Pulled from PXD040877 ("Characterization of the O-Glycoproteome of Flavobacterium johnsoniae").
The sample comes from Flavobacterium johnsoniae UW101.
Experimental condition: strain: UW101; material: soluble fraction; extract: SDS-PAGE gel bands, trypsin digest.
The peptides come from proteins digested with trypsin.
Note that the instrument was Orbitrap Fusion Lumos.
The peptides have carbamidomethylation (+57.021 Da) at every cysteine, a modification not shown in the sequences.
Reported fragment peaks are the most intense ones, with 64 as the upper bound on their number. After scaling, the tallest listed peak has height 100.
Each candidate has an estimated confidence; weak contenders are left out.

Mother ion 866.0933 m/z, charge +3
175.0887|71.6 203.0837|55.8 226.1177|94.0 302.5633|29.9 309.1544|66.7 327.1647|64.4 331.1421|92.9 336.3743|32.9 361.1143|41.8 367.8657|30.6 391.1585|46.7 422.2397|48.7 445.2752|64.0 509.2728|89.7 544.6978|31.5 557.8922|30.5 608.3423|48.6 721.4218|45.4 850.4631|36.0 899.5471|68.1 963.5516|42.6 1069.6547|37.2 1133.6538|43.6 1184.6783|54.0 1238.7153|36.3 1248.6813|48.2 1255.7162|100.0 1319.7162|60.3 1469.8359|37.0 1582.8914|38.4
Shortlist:
1) MAQFDMNPQTIADGILELVSM[+15.9949]KK (high)
Mods: oxidation on M21
Precursor mass error: -6.4 ppm
Share of listed intensity explained: 83%
Bond coverage: 11 of 22
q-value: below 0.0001
Organism: Flavobacterium johnsoniae
Neutral mass: 2595.258 Da
Order not shown by the fragments: M1-A2, F4-I11, G14-I15, M21-K23
Ion assignments: 175.0887 (a2); 203.0837 (b2); 226.1177 (internal PQ); 309.1544 (internal PQT-18); 327.1647 (internal PQT); 331.1421 (b3); 361.1143 (internal DMN); 391.1585 (internal QFD); 422.2397 (y3); 445.2752 (y4-64); 509.2728 (y4); 608.3423 (y5); 721.4218 (y6); 850.4631 (y7); 899.5471 (y8-64); 963.5516 (y8); 1069.6547 (y10-64); 1133.6538 (y10); 1184.6783 (y11-64); 1248.6813 (y11); 1255.7162 (y12-64); 1319.7162 (y12)